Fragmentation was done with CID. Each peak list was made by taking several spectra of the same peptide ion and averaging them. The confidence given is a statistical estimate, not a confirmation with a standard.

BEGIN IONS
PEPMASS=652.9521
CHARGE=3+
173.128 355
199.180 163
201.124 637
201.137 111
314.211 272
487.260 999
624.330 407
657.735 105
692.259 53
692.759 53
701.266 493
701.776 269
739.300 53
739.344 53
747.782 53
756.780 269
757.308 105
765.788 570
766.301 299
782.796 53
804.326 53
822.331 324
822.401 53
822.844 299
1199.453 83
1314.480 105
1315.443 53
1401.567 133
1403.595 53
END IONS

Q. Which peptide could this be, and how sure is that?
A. SLIIESDDDDDDHPQSR
Est. probability: 0.99

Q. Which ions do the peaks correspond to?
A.
y4 487.260
y5 624.330
y6 739.344
y10 1199.453
y11 1314.480
y11^2 657.735
y12 1401.567
y12^2 701.266
y13^2 765.788
y14^2 822.331
b2 201.124
b3 314.211
y12-18^2 692.259
y12-17^2 692.759
y13-18^2 756.780
a2 173.128
y12^2 13C 701.776
y13^2 13C 766.301
y14^2 13C 822.844

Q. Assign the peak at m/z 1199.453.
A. The peak at m/z 1199.453 comes from y10, that is, the last 10 residues (DDDDDHPQSR), charge 1+.

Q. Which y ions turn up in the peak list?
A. y4, y5, y6, y10, y11, y12, y13 and y14.

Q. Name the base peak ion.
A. At m/z 487.260 the ion is y4, which denotes the last 4 residues (PQSR), charge 1+.

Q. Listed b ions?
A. b2 and b3.